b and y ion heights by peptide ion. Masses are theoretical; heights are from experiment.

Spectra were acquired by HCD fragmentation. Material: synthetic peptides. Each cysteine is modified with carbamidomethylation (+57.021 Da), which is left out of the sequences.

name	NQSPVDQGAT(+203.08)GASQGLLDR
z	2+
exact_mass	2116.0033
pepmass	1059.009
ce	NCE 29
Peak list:
[175.119, 16] [y1],
[243.109, 100] [b2],
[290.146, 19] [y2],
[330.141, 49] [b3],
[403.230, 24] [y3],
[427.194, 4] [b4],
[516.314, 4] [y4],
[526.262, 11] [b5],
[573.336, 26] [y5],
[641.289, 13] [b6],
[701.394, 13] [y6],
[769.348, 15] [b7],
[788.426, 36] [y7],
[826.369, 4] [b8],
[859.463, 12] [y8],
[897.406, 9] [b9],
[916.485, 44] [y9],
[1220.612, 3] [y10],
[1348.670, 6] [y12],
[1476.729, 4] [y13],
[1591.756, 3] [y14],
[1787.877, 4] [y16]
END

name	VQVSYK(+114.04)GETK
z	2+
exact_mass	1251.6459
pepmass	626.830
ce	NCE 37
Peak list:
[147.113, 13] [y1],
[228.134, 100] [b2],
[248.160, 25] [y2],
[327.203, 6] [b3],
[434.225, 50] [y4],
[676.362, 44] [y5],
[839.426, 26] [y6],
[926.458, 77] [y7],
[1025.526, 69] [y8]
END

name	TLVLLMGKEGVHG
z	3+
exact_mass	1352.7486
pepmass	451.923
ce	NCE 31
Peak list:
[213.098, 57] [y2],
[215.139, 85] [b2],
[314.207, 7] [b3],
[342.177, 10] [y7++],
[369.188, 16] [y4],
[407.697, 44] [y8++],
[464.239, 85] [y9++],
[498.231, 17] [y5],
[520.781, 67] [y10++],
[570.316, 63] [y11++],
[626.326, 11] [y6],
[626.858, 9] [y12++],
[683.347, 84] [y7],
[814.388, 100] [y8],
[927.472, 62] [y9],
[1040.556, 8] [y10]
END

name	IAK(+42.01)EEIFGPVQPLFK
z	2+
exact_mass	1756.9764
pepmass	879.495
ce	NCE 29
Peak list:
[147.113, 6] [y1],
[185.128, 6] [b2],
[294.181, 17] [y2],
[355.234, 61] [b3],
[407.265, 3] [y3],
[484.277, 21] [b4],
[504.318, 100] [y4],
[613.319, 40] [b5],
[632.377, 11] [y5],
[726.403, 15] [b6],
[731.445, 1] [y6],
[828.498, 36] [y7],
[873.472, 7] [b7],
[885.519, 92] [y8],
[930.493, 4] [b8],
[1032.588, 95] [y9],
[1145.672, 33] [y10],
[1254.673, 1] [b11],
[1274.714, 26] [y11],
[1403.757, 22] [y12]
END

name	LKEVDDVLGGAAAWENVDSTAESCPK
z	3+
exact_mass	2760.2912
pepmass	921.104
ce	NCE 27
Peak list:
[242.186, 5] [b2],
[244.166, 16] [y2],
[371.229, 3] [b3],
[404.196, 11] [y3],
[470.297, 5] [b4],
[491.228, 14] [y4],
[513.777, 3] [b10++],
[549.295, 6] [b11++],
[584.814, 6] [b12++],
[585.324, 8] [b5],
[620.271, 12] [y5],
[668.788, 3] [y12++],
[691.308, 20] [y6],
[700.351, 9] [b6],
[713.372, 7] [b14++],
[761.828, 9] [y13++],
[777.894, 10] [b15++],
[792.356, 22] [y7],
[797.346, 2] [y14++],
[799.420, 16] [b7],
[834.915, 17] [b16++],
[879.388, 34] [y8],
[884.449, 17] [b17++],
[912.504, 26] [b8],
[941.963, 6] [b18++],
[969.525, 8] [b9],
[994.415, 100] [y9],
[1026.547, 6] [b10],
[1093.483, 26] [y10],
[1097.584, 13] [b11],
[1168.621, 15] [b12],
[1207.526, 53] [y11],
[1239.658, 40] [b13],
[1336.568, 29] [y12],
[1425.737, 10] [b14],
[1522.648, 17] [y13],
[1554.780, 8] [b15],
[1593.685, 5] [y14]
END

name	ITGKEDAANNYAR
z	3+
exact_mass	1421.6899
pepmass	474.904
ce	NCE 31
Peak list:
[175.119, 15] [y1],
[215.139, 36] [b2],
[246.156, 27] [y2],
[358.185, 3] [b7++],
[409.219, 38] [y3],
[450.725, 3] [b9++],
[523.262, 51] [y4],
[576.276, 18] [y10++],
[604.786, 53] [y11++],
[637.305, 66] [y5],
[644.325, 7] [b6],
[655.310, 100] [y12++],
[708.342, 26] [y6],
[715.362, 27] [b7],
[779.379, 20] [y7],
[786.399, 16] [b8],
[894.406, 28] [y8],
[900.442, 4] [b9],
[1014.485, 4] [b10],
[1023.449, 31] [y9]
END

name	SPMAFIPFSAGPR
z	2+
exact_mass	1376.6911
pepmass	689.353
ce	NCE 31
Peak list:
[185.092, 9] [b2],
[316.133, 10] [b3],
[329.193, 1] [y3],
[366.195, 2] [y7++],
[387.170, 19] [b4],
[487.262, 2] [y5],
[534.238, 19] [b5],
[634.331, 2] [y6],
[645.837, 2] [y12++],
[647.322, 7] [b6],
[731.383, 100] [y7],
[844.468, 25] [y8],
[991.536, 34] [y9],
[1062.573, 23] [y10],
[1193.614, 11] [y11]
END

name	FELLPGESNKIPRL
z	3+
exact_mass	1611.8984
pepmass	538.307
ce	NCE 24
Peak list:
[277.118, 48] [b2],
[385.256, 3] [y3],
[390.202, 21] [b3],
[498.340, 1] [y4],
[503.286, 5] [b4],
[507.291, 2] [y9++],
[555.817, 100] [y10++],
[612.359, 30] [y11++],
[668.901, 74] [y12++],
[733.422, 10] [y13++],
[1110.627, 1] [y10]
END

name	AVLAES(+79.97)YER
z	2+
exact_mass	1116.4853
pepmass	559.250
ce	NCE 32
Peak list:
[171.113, 100] [b2],
[175.119, 28] [y1],
[284.197, 38] [b3],
[304.162, 8] [y2],
[355.234, 4] [b4],
[382.137, 6] [y5++],
[417.655, 7] [y6++],
[467.225, 20] [y3],
[474.197, 17] [y7++],
[634.223, 16] [y4],
[763.266, 16] [y5],
[834.303, 71] [y6],
[947.387, 49] [y7]
END

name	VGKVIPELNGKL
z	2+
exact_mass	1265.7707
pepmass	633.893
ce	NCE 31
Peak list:
[132.102, 2] [y1],
[157.097, 2] [b2],
[260.197, 3] [y2],
[285.192, 24] [b3],
[317.218, 4] [y3],
[384.261, 51] [b4],
[431.261, 7] [y4],
[497.345, 40] [b5],
[544.345, 7] [y5],
[555.848, 5] [y10++],
[584.358, 4] [y11++],
[723.440, 3] [b7],
[770.441, 100] [y7],
[836.524, 4] [b8],
[883.525, 34] [y8],
[982.593, 18] [y9]
END

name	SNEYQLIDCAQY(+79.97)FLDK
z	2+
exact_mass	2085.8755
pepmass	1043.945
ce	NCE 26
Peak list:
[147.113, 2] [y1],
[202.082, 11] [b2],
[262.140, 9] [y2],
[331.125, 30] [b3],
[375.224, 11] [y3],
[494.188, 15] [b4],
[522.292, 15] [y4],
[622.247, 16] [b5],
[735.331, 31] [b6],
[765.322, 15] [y5],
[848.415, 16] [b7],
[878.886, 14] [y13++],
[893.380, 12] [y6],
[963.442, 3] [b8],
[964.418, 15] [y7],
[1124.448, 21] [y8],
[1239.475, 100] [y9],
[1352.559, 52] [y10],
[1465.643, 34] [y11],
[1756.765, 3] [y13]
END

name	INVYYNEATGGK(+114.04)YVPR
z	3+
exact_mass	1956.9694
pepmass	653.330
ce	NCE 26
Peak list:
[175.119, 3] [y1],
[186.124, 10] [y3++],
[228.134, 99] [b2],
[272.172, 49] [y2],
[327.203, 29] [b3],
[371.240, 12] [y3],
[388.724, 2] [y5++],
[417.235, 2] [y6++],
[445.746, 5] [y7++],
[490.266, 4] [b4],
[496.270, 7] [y8++],
[531.788, 6] [y9++],
[534.303, 16] [y4],
[596.309, 5] [y10++],
[653.329, 53] [b5],
[734.863, 78] [y12++],
[776.441, 5] [y5],
[816.394, 100] [y13++],
[833.463, 12] [y6],
[865.928, 60] [y14++],
[890.484, 35] [y7],
[896.415, 3] [b7],
[922.950, 27] [y15++],
[967.452, 1] [b8],
[991.532, 36] [y8],
[1062.569, 24] [y9],
[1191.612, 10] [y10],
[1305.655, 10] [y11],
[1468.718, 4] [y12]
END

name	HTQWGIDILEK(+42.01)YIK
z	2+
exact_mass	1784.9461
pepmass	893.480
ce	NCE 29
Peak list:
[147.113, 12] [y1],
[239.114, 100] [b2],
[260.197, 11] [y2],
[367.172, 21] [b3],
[423.260, 11] [y3],
[553.252, 10] [b4],
[593.366, 21] [y4],
[723.357, 9] [b6],
[838.384, 12] [b7],
[948.576, 22] [y7],
[951.468, 8] [b8],
[1063.603, 23] [y8],
[1193.595, 8] [b10],
[1233.709, 31] [y10],
[1363.700, 11] [b11],
[1419.788, 42] [y11],
[1547.847, 24] [y12]
END